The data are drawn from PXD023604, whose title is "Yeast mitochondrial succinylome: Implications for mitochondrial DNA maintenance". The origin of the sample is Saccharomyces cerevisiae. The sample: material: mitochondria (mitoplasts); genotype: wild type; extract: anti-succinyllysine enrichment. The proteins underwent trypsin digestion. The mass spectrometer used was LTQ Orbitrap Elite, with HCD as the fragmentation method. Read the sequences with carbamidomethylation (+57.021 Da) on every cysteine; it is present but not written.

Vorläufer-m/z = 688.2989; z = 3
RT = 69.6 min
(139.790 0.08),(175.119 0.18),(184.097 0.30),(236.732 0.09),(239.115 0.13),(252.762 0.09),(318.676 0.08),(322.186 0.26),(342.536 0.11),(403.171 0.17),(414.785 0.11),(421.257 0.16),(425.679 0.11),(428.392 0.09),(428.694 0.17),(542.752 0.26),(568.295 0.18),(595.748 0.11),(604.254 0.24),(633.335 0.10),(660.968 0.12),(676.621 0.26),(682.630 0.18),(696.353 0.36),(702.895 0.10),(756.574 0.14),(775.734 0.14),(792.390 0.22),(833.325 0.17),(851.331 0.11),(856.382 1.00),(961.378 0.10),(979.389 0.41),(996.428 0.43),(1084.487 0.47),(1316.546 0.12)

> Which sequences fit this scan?
THYM(ox)SGGTQK(succ)CQM(ox)VFR
Estimated confidence: 0.99
Close rivals: none in contention

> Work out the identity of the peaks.
y1: 175.119
b2: 239.115
y2: 322.186
y3: 421.257
y6++: 428.694
y7++: 542.752
y4: 568.295
b10-NH3++: 595.748
b10++: 604.254
prec-NH3+++: 682.630
y5: 696.353
b8-H2O: 833.325
b8: 851.331
y6: 856.382
b9-H2O: 961.378
b9: 979.389
y7: 1084.487

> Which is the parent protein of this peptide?
Pyruvate dehydrogenase E1 component subunit beta, mitochondrial (PDB1, P32473), residues 136 to 151.

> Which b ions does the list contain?
b2, b8, b9 and b10.

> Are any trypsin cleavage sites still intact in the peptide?
Missed sites: 0.

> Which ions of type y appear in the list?
y1, y2, y3, y4, y5, y6 and y7.